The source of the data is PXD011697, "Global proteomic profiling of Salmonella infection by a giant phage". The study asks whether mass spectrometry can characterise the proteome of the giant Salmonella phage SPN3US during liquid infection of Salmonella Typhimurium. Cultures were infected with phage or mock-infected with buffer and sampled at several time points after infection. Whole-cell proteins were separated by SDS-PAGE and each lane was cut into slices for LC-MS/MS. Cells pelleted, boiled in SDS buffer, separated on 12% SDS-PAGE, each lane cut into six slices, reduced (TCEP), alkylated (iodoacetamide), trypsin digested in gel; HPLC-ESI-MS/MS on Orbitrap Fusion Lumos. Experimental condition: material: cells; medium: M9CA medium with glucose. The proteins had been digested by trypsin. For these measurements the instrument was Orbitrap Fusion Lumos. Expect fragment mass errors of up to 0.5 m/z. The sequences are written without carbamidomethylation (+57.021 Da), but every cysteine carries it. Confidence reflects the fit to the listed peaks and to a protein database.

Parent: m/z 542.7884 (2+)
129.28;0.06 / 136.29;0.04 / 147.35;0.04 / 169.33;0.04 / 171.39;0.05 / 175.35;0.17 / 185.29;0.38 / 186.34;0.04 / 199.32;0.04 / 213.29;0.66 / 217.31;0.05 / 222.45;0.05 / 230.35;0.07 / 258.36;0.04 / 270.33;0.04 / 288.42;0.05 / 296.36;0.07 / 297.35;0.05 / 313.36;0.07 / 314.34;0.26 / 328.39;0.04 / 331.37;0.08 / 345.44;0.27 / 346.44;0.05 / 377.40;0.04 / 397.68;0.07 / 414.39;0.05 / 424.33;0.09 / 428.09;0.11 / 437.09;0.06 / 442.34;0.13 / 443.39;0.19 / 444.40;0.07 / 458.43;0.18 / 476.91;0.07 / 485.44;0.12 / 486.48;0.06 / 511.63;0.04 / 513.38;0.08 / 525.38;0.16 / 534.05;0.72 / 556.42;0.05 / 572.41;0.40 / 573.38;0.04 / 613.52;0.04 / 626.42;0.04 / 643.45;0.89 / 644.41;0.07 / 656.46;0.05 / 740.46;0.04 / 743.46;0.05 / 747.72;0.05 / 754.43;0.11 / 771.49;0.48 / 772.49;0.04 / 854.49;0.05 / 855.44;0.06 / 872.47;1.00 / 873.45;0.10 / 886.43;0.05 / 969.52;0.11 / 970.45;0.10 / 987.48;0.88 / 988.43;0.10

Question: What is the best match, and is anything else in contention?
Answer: PDTQANLGIR, fairly confident

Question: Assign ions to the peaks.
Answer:
175.35	y1
288.42	y2
345.44	y3
458.43	y4
572.41	y5
643.45	y6
771.49	y7
872.47	y8
987.48	y9
213.29	b2
314.34	b3
442.34	b4
513.38	b5
740.46	b7
270.33	y2-H2O
328.39	y3-NH3
626.42	y6-NH3
754.43	y7-NH3
428.09	y8-H2O++
969.52	y9-H2O
296.36	b3-H2O
424.33	b4-H2O
185.29	a2
414.39	a4
485.44	y9-H2O++ or a5
534.05	p-H2O++
573.38	y5 iso1
644.41	y6 iso1
772.49	y7 iso1
873.45	y8 iso1
988.43	y9 iso1

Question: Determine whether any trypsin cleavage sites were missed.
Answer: No missed cleavages.

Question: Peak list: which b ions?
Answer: b2, b3, b4, b5 and b7.

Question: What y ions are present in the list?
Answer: y1, y2, y3, y4, y5, y6, y7, y8 and y9.